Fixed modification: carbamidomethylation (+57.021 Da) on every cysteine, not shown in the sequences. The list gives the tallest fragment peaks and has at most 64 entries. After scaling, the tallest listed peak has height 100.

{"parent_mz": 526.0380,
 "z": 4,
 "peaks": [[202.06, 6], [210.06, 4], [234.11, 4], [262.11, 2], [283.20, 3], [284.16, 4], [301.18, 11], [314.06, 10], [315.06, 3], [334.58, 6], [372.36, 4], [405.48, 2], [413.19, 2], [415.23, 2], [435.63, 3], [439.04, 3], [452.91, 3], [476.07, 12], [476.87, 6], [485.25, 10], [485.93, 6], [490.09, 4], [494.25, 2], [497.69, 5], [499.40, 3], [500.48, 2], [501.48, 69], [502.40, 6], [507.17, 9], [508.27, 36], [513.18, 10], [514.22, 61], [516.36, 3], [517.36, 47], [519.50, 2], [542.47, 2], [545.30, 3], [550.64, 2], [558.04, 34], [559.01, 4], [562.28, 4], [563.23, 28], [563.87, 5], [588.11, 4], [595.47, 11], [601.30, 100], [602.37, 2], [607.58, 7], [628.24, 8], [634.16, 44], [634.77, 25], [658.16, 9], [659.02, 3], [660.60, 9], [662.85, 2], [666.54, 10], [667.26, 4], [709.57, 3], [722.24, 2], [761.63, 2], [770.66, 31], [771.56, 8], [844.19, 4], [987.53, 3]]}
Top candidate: NSVNFPQTVLPPKPGHVGGR [0.99]
Formula: C94H149N29O26; Error: +0.0 ppm; Protein: Phosphoglycerate dehydrogenase (CHLRE_07g344550v5, A0A2K3DKU5); Position in protein: 402-421; Species: Chlamydomonas reinhardtii
Ions assigned: 202.06 is b2 | 284.16 is b3-NH3 | 301.18 is b3 | 415.23 is b4 | 501.48 is y10^2 | 507.17 is y5-H2O | 508.27 is y5-NH3 or y15-H2O^3 | 514.22 is y15^3 | 558.04 is y11^2 | 562.28 is b5 | 563.23 is y16^3 | 601.30 is y17^3 | 607.58 is y12^2 | 634.16 is y18^3 | 658.16 is y13^2 | 770.66 is y15^2 | 844.19 is y16^2 | 987.53 is b9

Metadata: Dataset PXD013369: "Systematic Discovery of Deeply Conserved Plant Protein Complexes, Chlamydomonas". Origin (species): Chlamydomonas reinhardtii. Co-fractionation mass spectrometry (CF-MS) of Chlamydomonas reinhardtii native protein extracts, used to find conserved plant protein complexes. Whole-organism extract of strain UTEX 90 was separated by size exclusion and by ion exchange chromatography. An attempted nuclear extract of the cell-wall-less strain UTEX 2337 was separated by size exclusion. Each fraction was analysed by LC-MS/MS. Sample details: run type: fraction series; strain: UTEX 2337 (cell wall-less); material: whole cells; extract: nuclear extract (CelLytic PN kit); method: size exclusion fractionation (BioSep-SEC-s4000), Orbitrap Fusion; fraction: 27. The sample was digested using trypsin. Fragments were measured at unit resolution, so match them within 0.5 m/z.